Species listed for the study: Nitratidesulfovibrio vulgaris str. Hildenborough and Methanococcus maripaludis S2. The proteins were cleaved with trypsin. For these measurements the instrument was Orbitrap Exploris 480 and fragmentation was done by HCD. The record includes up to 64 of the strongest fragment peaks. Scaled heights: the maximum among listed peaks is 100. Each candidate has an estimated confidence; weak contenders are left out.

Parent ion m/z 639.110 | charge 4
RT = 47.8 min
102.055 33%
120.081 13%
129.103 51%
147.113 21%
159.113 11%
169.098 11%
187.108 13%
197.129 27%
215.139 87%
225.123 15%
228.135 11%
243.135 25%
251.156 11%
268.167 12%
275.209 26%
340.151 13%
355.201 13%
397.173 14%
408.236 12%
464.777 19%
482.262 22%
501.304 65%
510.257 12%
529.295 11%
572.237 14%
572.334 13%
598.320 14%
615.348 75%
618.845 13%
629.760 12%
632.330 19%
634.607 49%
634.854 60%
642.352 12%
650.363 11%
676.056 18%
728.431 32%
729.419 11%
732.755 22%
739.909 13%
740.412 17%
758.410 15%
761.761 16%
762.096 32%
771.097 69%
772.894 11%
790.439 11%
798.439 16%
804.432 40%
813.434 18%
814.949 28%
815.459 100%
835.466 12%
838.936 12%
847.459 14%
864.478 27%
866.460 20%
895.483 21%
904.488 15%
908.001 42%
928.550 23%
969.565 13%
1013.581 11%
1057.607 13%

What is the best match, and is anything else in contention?
  ELDGIDKIKEILEELSINPEKK (confidence 0.99)

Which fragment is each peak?
- 147.113: y1
- 275.209: y2
- 501.304: y4
- 251.156: y4++
- 615.348: y5
- 728.431: y6
- 815.459: y7
- 408.236: y7++
- 928.550: y8
- 464.777: y8++
- 529.295: y9++
- 650.363: y11++
- 835.466: y14++
- 1013.581: y17++
- 676.056: y17+++
- 732.755: y19+++
- 771.097: y20+++
- 243.135: b2
- 813.434: b14++
- 129.103: y1-H2O
- 598.320: y5-NH3
- 798.439: y7-NH3
- 225.123: b2-H2O
- 340.151: b3-H2O
- 397.173: b4-H2O
- 510.257: b5-H2O
- 866.460: b8-H2O
- 618.845: b11-H2O++
- 739.909: b13-H2O++
- 740.412: b13-NH3++
- 804.432: b14-H2O++
- 904.488: b16-H2O++
- 102.055: a1
- 215.139: a2
- 634.607: p-H2O++++
- 634.854: p-NH3++++
- 228.135: int(IN)
- 355.201: int(PEK)

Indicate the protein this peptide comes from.
RecJ related protein (MMP0547, Q6LZS6, Methanococcus maripaludis), residues 217 to 238.

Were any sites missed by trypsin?
The chain stayed uncut after K7, K9 and K21, which makes 3.

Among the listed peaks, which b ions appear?
b2 and b14.

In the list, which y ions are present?
y1, y2, y4, y5, y6, y7, y8, y9, y11, y14, y17, y19 and y20.